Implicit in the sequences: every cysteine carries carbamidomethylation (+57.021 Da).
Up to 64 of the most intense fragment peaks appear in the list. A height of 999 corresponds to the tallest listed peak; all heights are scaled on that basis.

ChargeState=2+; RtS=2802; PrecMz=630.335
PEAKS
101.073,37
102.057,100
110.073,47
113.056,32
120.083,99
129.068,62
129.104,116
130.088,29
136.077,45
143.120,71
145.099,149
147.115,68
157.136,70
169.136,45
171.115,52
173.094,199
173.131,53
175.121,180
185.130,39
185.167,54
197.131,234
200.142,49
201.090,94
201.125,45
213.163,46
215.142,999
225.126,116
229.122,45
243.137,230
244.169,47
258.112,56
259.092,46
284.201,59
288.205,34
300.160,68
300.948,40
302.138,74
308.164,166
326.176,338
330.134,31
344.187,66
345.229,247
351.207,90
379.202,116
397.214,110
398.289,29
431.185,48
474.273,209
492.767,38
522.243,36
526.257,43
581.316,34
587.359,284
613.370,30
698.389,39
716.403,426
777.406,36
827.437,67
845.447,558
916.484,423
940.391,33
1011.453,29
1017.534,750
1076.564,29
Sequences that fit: {"EITAEELEGIR": "confident"}
Mods: none; Formula: C53H90N14O21; Matched intensity: 74%; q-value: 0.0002; Protein's organism: Carnobacterium maltaromaticum; Residues whose order the peaks leave open: E1-I2
Fragment annotation: 175.12 is y1 | 288.21 is y2 | 345.23 is y3 | 474.27 is y4 | 587.36 is y5 | 716.40 is y6 | 845.45 is y7 | 916.48 is y8 | 1017.53 is y9 | 243.14 is b2 | 344.19 is b3 | 698.39 is y6-H2O | 827.44 is y7-H2O | 225.13 is b2-H2O | 326.18 is b3-H2O | 397.21 is b4-H2O | 526.26 is b5-H2O | 102.06 is a1 | 215.14 is a2 | 143.12 is internal-GI-CO | 145.10 is internal-TA-CO | 171.12 is internal-GI | 173.09 is internal-TA | 201.09 is internal-AE | 300.16 is internal-LEG | 302.14 is internal-TAE | 330.13 is internal-AEE | 431.19 is internal-TAEE

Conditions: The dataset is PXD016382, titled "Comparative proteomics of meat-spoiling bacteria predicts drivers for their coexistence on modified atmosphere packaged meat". The sample: material: bacterial cells; medium: meat simulation medium; time: exponential growth phase. The peptides come from proteins digested with trypsin. Note that the data were acquired on Q Exactive HF-X with HCD fragmentation.